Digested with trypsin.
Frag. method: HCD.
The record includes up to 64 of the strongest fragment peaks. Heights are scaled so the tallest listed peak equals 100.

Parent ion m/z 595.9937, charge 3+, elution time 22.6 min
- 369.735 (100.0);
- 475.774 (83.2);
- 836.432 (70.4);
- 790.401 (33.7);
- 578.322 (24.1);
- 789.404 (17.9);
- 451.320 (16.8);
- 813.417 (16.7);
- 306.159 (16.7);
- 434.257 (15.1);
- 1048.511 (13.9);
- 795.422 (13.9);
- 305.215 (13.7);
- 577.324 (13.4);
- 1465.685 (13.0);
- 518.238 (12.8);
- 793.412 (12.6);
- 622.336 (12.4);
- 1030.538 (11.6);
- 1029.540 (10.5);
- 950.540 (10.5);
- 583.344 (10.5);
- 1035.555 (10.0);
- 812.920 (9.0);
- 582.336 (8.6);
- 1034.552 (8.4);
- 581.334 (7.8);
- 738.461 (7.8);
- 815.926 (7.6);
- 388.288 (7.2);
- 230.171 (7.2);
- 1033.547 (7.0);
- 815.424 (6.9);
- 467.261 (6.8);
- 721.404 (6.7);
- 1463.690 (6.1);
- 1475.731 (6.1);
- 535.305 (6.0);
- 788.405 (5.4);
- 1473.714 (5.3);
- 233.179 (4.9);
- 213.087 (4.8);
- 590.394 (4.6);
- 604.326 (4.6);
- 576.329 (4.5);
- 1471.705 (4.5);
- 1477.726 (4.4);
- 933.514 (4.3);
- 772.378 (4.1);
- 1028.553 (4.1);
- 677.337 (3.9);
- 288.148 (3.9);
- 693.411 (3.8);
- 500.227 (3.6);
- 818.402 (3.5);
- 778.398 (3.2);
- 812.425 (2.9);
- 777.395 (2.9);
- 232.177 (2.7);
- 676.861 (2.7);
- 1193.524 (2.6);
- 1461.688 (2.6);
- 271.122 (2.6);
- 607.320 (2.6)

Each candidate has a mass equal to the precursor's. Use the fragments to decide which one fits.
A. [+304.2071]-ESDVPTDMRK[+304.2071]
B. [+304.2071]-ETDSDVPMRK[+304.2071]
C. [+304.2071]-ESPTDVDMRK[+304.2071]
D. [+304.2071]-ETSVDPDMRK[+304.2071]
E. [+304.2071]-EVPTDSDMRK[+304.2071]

Answer: D

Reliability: 99%
Peaks accounted for: y1 at 451.320, y3 at 738.461, y3²⁺ at 369.735, y5 at 950.540, y5²⁺ at 475.774, y9²⁺ at 676.861, b1 at 434.257, b2 at 535.305, b3 at 622.336, b4 at 721.404, b5 at 836.432, b7 at 1048.511, y2-NH3 at 590.394, y5-NH3 at 933.514, y5-NH3²⁺ at 467.261, b3-H2O at 604.326, a4 at 693.411, internal DP at 213.087, internal MR at 288.148, internal PDMR at 500.227, cleaved tag at 305.215